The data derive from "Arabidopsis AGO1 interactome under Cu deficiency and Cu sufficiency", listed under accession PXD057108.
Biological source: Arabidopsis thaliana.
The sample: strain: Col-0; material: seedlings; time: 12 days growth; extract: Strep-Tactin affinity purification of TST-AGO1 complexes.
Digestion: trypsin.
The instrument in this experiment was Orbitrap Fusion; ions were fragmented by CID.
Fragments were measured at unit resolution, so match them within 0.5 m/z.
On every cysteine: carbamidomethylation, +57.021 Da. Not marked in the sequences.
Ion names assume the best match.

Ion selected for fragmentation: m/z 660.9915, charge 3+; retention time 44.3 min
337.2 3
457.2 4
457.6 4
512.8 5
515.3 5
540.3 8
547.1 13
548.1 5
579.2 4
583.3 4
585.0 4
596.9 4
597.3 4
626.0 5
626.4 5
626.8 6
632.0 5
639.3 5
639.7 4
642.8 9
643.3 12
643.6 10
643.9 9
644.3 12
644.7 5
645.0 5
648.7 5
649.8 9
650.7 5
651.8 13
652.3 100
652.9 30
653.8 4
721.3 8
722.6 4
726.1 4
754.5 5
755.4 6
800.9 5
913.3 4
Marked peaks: y11++ at 652.3 | b10++ at 583.3 | y11-H2O++ at 643.3
Leading candidate: RASESFFQDPNNLTQAR
Estimated confidence: 90%
Other candidates: none
Mods: none | Elemental formula: C84H129N27O29 | Calculated monoisotopic mass: 1979.9450 Da | Error: +3.9 ppm | Matched intensity: 32% | Backbone bonds with an ion: 2 of 16 | Measured neutral mass: 1979.953 Da | Residues whose order the peaks leave open: R1-F6, F7-P10, N11-R17